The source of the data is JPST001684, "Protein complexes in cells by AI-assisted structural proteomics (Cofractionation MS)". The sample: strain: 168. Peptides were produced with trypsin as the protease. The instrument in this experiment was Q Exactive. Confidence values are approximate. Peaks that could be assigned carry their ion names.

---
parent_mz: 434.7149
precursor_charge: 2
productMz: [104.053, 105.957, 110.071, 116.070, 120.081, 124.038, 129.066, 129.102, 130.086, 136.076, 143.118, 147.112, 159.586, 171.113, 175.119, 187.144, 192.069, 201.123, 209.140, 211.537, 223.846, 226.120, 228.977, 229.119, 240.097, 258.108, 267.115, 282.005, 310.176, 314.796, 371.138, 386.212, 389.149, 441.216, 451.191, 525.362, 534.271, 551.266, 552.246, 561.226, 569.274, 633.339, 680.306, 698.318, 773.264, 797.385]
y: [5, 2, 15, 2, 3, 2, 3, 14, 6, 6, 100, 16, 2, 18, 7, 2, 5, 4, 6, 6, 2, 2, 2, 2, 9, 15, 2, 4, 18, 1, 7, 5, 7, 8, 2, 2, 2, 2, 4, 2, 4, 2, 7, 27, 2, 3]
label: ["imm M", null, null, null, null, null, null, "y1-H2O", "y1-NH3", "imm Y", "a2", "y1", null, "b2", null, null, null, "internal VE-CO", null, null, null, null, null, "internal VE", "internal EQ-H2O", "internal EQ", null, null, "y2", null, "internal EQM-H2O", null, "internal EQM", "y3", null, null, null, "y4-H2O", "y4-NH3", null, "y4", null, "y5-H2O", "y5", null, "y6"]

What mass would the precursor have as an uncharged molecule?
867.415 Da, where the mass equals 2 times (m/z − 1.00728).

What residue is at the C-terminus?
Lysine, written K.

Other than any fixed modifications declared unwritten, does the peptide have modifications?
No, none to report.

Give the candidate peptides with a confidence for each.
AVEQMYK, high, 99%

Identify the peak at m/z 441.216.
Peak m/z 441.216 -> y3: the last 3 residues (MYK), charge 1+.